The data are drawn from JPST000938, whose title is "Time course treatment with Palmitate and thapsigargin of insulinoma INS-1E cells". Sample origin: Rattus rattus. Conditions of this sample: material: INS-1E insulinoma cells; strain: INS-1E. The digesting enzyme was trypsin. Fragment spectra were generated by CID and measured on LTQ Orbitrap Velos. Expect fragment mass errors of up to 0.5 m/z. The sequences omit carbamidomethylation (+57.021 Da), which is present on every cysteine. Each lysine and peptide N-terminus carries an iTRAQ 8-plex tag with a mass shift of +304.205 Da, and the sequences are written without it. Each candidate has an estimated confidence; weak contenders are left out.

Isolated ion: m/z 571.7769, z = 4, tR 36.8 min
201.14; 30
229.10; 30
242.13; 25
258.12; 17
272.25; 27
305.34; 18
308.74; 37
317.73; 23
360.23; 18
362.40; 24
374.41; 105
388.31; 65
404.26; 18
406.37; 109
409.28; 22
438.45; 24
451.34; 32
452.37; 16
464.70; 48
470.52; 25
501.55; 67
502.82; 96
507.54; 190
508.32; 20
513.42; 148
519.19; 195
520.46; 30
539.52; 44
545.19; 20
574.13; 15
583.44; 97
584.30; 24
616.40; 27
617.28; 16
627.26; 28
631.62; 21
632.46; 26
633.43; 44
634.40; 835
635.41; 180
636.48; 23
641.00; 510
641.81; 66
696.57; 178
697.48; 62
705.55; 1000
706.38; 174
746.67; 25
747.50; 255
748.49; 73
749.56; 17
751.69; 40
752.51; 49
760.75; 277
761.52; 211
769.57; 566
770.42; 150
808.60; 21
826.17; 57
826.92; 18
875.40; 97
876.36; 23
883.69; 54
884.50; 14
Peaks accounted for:
ion	m/z
y2	272.25
y3	409.28
y9 2+	583.44
y10 2+	641.00
y11 2+	705.55
y12 2+	769.57
y12 3+	513.42
b1	406.37
b3	634.40
b4	747.50
b4 2+	374.41
b5	875.40
b6 2+	502.82
y11-H2O 2+	696.57
b2 or y8 2+	519.19
b3 13C	635.41
b4 13C	748.49
b5 13C	876.36
Candidates, best first:
1. TLDIQEDENDNHFHPR (prob. 0.99)
Precursor mass error: -1.7 ppm
Explained intensity: 66%
Cleavages seen: 8 of 15
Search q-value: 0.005
Termini: one end was not made by the enzyme